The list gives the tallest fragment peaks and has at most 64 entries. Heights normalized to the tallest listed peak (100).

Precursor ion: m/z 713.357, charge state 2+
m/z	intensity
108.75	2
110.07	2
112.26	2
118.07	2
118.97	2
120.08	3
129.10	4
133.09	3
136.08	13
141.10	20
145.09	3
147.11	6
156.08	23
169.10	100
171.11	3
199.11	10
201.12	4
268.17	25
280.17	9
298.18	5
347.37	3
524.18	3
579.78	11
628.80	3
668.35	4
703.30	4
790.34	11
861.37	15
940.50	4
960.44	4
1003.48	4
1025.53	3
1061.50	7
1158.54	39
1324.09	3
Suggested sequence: PAVPTVASSTDMLH
Match probability: 99%
Elemental formula: C61H100N16O21S | Monoisotopic mass: 1424.6970 Da | Intensity explained: 81% | Neutral mass: 1424.699 Da
Peak labels: imm. H (110.07) | a2 (141.10) | y1 (156.08) | b2 (169.10) | AV internal (171.11) | PT internal (199.11) | TV internal (201.12) | b3 (268.17) | VPT-H2O internal (280.17) | VPT internal (298.18) | y11^2 (579.78) | y6 (703.30) | y7 (790.34) | y8 (861.37) | y9 (960.44) | y10 (1061.50) | y11 (1158.54)

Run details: Derived from Homo sapiens. Sample conditions: material: colorectal tissue, microdissected cells (FFPE); clinical group: cancer. The peptide ions were fragmented by HCD.